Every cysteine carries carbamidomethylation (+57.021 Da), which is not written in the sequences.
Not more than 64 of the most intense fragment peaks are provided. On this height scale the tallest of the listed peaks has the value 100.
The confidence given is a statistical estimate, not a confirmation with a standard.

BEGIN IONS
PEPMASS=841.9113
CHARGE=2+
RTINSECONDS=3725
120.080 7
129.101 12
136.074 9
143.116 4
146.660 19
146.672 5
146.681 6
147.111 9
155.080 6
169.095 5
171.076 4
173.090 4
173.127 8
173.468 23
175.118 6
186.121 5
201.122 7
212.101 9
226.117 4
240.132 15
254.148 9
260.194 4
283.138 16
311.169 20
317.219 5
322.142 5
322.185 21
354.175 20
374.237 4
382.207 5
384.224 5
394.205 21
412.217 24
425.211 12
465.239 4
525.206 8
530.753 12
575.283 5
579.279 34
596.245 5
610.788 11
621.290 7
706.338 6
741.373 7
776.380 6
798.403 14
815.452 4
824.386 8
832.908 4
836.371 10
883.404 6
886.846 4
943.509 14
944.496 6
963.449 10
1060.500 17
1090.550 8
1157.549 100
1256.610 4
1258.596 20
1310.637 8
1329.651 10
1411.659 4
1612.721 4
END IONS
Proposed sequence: [+43.0058]-APAAATPPPSSAPSDFR
Reliability: probable
Explained intensity: 53%
Backbone bonds with an ion: 10 of 16
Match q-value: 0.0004
Precursor neutral mass: 1681.808 Da
Identified fragments:
y11	1157.549
y11^2+	579.279
internal PAAAT	412.217
y2	322.185
internal PAAA	311.169
y12	1258.596
b4	354.175
y10	1060.500
b3	283.138
internal PAA	240.132
b5	425.211
y10^2+	530.753
y9	963.449
b2	212.101
imm F	120.080
y5	621.290
y1	175.118
internal AT-18	155.080
internal PA	169.095
internal AT	173.090
precursor-18^2+	832.908

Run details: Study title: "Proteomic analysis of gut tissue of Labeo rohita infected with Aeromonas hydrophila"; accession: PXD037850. Organism(s): Labeo rohita. Sample details: material: intestine tissue; treatment: vehicle (PBS injection); time: 48 hours post infection. The protease here was trypsin. Note that the data were acquired on Orbitrap Fusion with HCD fragmentation.